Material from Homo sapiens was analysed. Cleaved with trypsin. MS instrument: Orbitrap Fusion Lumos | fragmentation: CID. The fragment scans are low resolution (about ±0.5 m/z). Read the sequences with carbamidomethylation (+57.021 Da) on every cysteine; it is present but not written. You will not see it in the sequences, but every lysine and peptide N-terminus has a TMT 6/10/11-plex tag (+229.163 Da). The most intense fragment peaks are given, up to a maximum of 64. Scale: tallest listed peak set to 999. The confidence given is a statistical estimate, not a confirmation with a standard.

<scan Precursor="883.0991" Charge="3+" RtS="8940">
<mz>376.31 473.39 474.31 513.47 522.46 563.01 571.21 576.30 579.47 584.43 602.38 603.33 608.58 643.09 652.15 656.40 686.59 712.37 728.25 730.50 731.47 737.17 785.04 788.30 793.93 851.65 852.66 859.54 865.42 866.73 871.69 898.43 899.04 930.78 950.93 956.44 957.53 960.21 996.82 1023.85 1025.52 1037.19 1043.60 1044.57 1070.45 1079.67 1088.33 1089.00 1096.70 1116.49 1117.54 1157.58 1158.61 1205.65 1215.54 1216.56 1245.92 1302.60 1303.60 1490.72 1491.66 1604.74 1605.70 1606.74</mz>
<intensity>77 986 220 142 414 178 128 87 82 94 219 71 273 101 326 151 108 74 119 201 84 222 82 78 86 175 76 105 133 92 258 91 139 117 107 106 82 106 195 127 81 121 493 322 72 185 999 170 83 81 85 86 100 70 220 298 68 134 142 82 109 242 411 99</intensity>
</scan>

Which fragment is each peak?
376.31 = y1, 473.39 = y2, 602.38 = y3, 730.50 = y4, 859.54 = y5, 1043.60 = y7, 522.46 = y7^2, 1157.58 = y8, 579.47 = y8^2, 1079.67 = y17^2, 956.44 = b6, 1116.49 = b7, 1215.54 = b8, 1302.60 = b9, 652.15 = b9^2, 1490.72 = b11, 1604.74 = b12, 851.65 = b13^2, 1088.33 = b17^2, 584.43 = y3-H2O, 712.37 = y4-H2O, 1025.52 = y7-H2O, 1070.45 = y17-H2O^2, 686.59 = b10-H2O^2, 793.93 = b12-H2O^2, 474.31 = y2+i, 603.33 = y3+i, 731.47 = y4+i, 957.53 = b6+i, 1044.57 = y7+i

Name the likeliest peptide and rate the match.
IM(+15.99)GFDFCVSSTNPSEQEPK (high)